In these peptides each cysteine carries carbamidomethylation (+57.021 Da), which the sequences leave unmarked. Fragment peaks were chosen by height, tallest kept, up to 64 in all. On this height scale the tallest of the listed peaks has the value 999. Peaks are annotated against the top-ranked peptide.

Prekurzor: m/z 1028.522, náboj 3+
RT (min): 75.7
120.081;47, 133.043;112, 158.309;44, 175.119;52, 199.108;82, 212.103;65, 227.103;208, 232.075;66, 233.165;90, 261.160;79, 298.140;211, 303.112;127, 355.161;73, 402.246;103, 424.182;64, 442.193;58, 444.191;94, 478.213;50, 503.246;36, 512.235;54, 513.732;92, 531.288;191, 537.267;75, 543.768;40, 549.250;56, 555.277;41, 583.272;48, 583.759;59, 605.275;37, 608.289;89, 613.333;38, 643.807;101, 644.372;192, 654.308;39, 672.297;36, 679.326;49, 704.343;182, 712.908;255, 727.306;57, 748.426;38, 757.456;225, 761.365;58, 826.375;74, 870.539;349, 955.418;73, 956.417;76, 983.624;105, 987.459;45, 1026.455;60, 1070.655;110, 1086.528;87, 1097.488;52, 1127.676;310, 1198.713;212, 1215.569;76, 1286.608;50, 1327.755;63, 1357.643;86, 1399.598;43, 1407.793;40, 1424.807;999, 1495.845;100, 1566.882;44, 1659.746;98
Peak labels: y1 (175.119), y3 (402.246), y4 (531.288), y5 (644.372), y6 (757.456), y7 (870.539), y8 (983.624), y9 (1070.655), y10 (1127.676), y11 (1198.713), y12 (1327.755), y13 (1424.807), y13^2+ (712.908), y14 (1495.845), y14^2+ (748.426), y15 (1566.882), b2 (261.160), b5 (605.275), b6 (704.343), b7 (761.365), b9 (987.459), b10 (1086.528), b11 (1215.569), b12 (1286.608), b13 (1357.643), b16 (1659.746), y13-17 (1407.793), a2 (233.165), internal PE-28 (199.108), internal PE (227.103), internal AC (232.075), internal APE (298.140), internal AAC (303.112), internal PEAG (355.161), internal PEAGS (442.193), internal PSCV (444.191), internal PEAGSI (555.277), Imm-F (120.081), Imm-C(cam) (133.043)
Best match: FLPSCVGPEVEAACAAPEAGSIILLENLR - confident
Chemical formula: C135H219N35O43S2
Monoisotopic mass: 3082.5467 Da
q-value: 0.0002
Protein match: Phosphoglycerate kinase (LOC116299999, A0A6P8IBD6)
Protein positions: 93-121
Residues the ladder does not order: F1-L2, P3-C5, P8-E9, N27-L28

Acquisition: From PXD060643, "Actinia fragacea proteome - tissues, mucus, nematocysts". The specimen is from Actinia fragacea. Recorded for this sample: extract: SDT buffer protein extract, trypsin digest. The peptides result from digestion with trypsin. Instrument: Q Exactive HF (fragmentation by HCD).